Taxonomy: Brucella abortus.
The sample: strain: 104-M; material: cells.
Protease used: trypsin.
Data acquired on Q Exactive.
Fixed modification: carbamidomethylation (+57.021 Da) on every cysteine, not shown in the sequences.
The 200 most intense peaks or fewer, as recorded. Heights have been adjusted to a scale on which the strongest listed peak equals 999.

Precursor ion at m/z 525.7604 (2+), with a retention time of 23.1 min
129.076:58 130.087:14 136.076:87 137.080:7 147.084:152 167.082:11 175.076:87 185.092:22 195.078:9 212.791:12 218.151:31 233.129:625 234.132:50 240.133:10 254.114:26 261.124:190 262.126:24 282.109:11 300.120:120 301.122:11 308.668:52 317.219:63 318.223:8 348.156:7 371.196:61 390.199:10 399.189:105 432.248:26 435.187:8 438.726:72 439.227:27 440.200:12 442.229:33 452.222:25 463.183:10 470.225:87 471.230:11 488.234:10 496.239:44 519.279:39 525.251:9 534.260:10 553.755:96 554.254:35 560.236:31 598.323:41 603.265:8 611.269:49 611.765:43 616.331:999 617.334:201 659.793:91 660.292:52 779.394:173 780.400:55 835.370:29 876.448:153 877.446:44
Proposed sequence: SSPYPSDVAK - secure, 99%
Chemical formula: C46H71N11O17 | Calculated monoisotopic mass: 1049.5029 Da | Matched intensity: 79% | Bond coverage: 7 of 9 | Protein's organism: Brucella abortus | Order not fixed by the main ion series: A9-K10
Peak assignments: 130.087 is y1-NH3, 136.076 is immonium Y, 137.080 is immonium Y iso1, 167.082 is int. SP-H2O, 185.092 is int. SP, 218.151 is y2, 233.129 is int. PY-CO, 234.132 is int. PY-CO iso1, 254.114 is b3-H2O, 261.124 is int. PY, 262.126 is int. PY iso1, 282.109 is int. PSD-H2O, 300.120 is int. PSD, 301.122 is int. PSD iso1, 308.668 is y6++, 317.219 is y3, 318.223 is y3 iso1, 348.156 is int. SPY, 390.199 is y7++, 399.189 is int. PSDV, 432.248 is y4, 435.187 is b4, 438.726 is y8++, 439.227 is y8++ iso1, 463.183 is int. YPSD, 470.225 is int. PSDVA, 471.230 is int. PSDVA iso1, 519.279 is y5, 560.236 is int. PYPSD, 598.323 is y6-H2O, 616.331 is y6, 617.334 is y6 iso1, 779.394 is y7, 780.400 is y7 iso1, 876.448 is y8, 877.446 is y8 iso1